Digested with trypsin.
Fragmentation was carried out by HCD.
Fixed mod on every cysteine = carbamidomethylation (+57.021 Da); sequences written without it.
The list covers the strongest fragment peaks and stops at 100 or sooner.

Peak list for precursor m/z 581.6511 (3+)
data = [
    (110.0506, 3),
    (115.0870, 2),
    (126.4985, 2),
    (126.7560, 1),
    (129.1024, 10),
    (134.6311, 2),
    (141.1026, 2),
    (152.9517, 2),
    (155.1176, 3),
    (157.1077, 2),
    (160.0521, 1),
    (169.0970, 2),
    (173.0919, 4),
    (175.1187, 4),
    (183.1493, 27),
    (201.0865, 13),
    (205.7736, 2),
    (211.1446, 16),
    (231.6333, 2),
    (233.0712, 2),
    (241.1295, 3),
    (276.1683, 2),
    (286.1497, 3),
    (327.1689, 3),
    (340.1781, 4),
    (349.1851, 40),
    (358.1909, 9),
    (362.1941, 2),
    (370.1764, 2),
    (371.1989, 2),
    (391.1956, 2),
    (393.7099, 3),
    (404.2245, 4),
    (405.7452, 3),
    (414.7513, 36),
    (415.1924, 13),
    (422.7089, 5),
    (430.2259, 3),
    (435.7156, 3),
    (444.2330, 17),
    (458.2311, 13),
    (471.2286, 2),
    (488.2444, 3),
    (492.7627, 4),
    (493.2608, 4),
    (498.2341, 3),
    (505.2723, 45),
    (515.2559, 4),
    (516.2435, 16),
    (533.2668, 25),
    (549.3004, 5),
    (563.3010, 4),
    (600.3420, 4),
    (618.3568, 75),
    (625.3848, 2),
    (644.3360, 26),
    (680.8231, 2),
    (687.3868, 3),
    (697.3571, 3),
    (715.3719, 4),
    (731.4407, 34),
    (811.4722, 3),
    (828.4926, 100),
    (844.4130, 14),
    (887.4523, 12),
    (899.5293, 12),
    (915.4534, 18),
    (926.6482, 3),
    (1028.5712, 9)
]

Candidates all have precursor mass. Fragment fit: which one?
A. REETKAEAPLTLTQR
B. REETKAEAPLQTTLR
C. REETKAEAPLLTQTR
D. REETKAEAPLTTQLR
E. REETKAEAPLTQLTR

C
Looking at matched b and y ions, we get 19 for A, 18 for B, 21 for C, 18 for D and 19 for E.

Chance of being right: 99%
Labelled peaks: 141.1026 internal-AP-CO, 157.1077 y1-H2O, 169.0970 internal-AP, 173.0919 internal-AE-CO, 175.1187 y1, 183.1493 internal-PL-CO, 201.0865 internal-AE, 211.1446 internal-PL, 276.1683 y2, 286.1497 b2, 349.1851 b6-H2O++, 358.1909 b6++, 404.2245 y3, 405.7452 y7-H2O++, 414.7513 y7++, 415.1924 b3, 422.7089 b7++, 430.2259 internal-ETKA, 458.2311 b8++, 488.2444 y4-NH3, 498.2341 b4-H2O, 505.2723 y4, 516.2435 b4, 563.3010 b10++, 600.3420 y5-H2O, 618.3568 y5, 644.3360 b5, 697.3571 b6-H2O, 715.3719 b6, 731.4407 y6, 811.4722 y7-NH3, 828.4926 y7, 844.4130 b7, 887.4523 a8, 899.5293 y8, 915.4534 b8, 1028.5712 y9